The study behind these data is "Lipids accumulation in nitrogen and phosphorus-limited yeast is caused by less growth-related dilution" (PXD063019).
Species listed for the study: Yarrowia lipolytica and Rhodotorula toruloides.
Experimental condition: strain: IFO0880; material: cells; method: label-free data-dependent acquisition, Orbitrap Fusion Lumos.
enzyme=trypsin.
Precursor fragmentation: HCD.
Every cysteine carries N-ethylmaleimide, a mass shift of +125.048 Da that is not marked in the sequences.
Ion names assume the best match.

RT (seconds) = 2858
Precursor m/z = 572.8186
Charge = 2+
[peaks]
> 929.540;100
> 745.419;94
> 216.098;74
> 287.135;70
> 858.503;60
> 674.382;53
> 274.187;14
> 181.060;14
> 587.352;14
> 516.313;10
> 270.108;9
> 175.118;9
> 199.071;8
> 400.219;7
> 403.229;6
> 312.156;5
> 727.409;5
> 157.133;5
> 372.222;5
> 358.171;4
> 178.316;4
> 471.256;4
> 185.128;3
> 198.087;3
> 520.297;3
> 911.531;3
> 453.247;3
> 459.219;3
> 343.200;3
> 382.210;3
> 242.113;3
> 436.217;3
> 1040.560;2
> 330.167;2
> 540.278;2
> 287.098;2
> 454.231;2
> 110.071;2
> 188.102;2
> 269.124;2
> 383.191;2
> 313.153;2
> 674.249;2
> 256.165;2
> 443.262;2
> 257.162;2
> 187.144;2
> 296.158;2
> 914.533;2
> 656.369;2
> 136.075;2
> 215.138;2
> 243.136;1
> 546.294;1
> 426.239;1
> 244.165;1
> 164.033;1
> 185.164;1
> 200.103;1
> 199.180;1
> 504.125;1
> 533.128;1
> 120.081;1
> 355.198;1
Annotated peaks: 175.118 y1, 274.187 y2, 403.229 y3, 516.313 y4, 587.352 y5, 674.382 y6, 745.419 y7, 858.503 y8, 929.540 y9, 216.098 b2, 287.135 b3, 400.219 b4, 471.256 b5, 257.162 y2-NH3, 656.369 y6-H2O, 727.409 y7-H2O, 911.531 y9-H2O, 520.297 y10-H2O^2, 198.087 b2-H2O, 199.071 b2-NH3, 269.124 b3-H2O, 270.108 b3-NH3, 382.210 b4-H2O, 383.191 b4-NH3, 453.247 b5-H2O, 454.231 b5-NH3, 540.278 b6-H2O, 188.102 a2, 372.222 a4, 443.262 a5, 157.133 int AL-CO, 185.128 int AL, 200.103 int QA, 215.138 int IE-CO, 243.136 int IE, 256.165 int ALA, 343.200 int ALAS
Plausible peptides:
* SQALASAIEVR (99%)
Modified residues: none
Backbone bonds with an ion: 9 of 10
Neutral mass: 1143.623 Da